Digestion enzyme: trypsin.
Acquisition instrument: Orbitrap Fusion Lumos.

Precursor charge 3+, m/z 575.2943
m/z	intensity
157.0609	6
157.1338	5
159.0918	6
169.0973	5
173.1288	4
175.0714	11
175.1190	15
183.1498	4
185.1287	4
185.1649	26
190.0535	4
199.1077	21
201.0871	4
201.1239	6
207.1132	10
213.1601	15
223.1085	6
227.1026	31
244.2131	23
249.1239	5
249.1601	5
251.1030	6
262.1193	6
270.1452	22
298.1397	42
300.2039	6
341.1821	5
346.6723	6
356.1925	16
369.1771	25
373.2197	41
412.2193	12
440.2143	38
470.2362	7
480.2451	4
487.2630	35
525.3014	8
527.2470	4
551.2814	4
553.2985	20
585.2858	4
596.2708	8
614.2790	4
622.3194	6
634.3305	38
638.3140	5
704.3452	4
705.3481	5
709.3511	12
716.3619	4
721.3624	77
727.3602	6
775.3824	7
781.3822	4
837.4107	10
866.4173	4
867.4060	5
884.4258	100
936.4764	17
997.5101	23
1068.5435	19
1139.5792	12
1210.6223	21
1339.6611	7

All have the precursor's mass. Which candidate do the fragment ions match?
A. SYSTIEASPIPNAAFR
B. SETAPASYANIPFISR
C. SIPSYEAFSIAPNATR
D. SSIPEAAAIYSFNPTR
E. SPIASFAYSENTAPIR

D - SSIPEAAAIYSFNPTR.

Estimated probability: 99%
Annotation:
- 157.0609: b2-H2O
- 157.1338: internal AI-CO
- 173.1288: internal SI-CO
- 175.0714: b2
- 175.1190: y1
- 185.1287: internal AI
- 199.1077: internal PT
- 201.0871: internal EA
- 201.1239: internal SI
- 223.1085: internal YS-CO
- 227.1026: internal PE
- 251.1030: internal YS
- 262.1193: internal FN
- 270.1452: b3-H2O
- 298.1397: internal PEA
- 356.1925: y3-NH3
- 369.1771: internal PEAA
- 373.2197: y3
- 440.2143: internal PEAAA
- 470.2362: y4-NH3
- 487.2630: y4
- 553.2985: internal PEAAAI
- 585.2858: b6
- 634.3305: y5
- 638.3140: b7-H2O
- 709.3511: b8-H2O
- 721.3624: y6
- 727.3602: b8
- 866.4173: y7-H2O
- 867.4060: y7-NH3
- 884.4258: y7
- 997.5101: y8
- 1068.5435: y9
- 1139.5792: y10
- 1210.6223: y11
- 1339.6611: y12